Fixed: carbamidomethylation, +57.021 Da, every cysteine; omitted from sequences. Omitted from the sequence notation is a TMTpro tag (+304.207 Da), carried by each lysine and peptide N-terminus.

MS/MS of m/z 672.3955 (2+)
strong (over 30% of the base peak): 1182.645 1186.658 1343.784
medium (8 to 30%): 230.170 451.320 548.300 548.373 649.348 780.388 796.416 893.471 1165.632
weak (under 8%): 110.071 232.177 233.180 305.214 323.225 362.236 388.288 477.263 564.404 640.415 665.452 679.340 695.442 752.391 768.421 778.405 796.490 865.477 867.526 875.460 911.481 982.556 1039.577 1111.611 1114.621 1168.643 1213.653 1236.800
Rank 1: GGEMTLK, 99%
Monoisotopic mass: 1342.7776 Da | Intensity explained: 39% | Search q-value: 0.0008 | Order not shown by the fragments: G2-E3
Fragment ions: tag ion 305.214; b1 362.236; y1 451.320; b3 548.300; y2 564.404; y3 665.452; b4 679.340; a5 752.391; b5 780.388; y4 796.490; a6 865.477; b6-H2O 875.460; b6 893.471; y6 982.556; precursor 1343.784

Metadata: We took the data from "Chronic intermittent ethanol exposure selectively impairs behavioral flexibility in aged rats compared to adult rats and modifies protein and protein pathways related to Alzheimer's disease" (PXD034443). The analysed material came from Rattus norvegicus. Sample conditions: material: hippocampus; time: aged (70 weeks old at start); tmt mix: ethanol gavage and water gavage rats; fraction: 5. The protease here was trypsin. Measured on Q Exactive HF.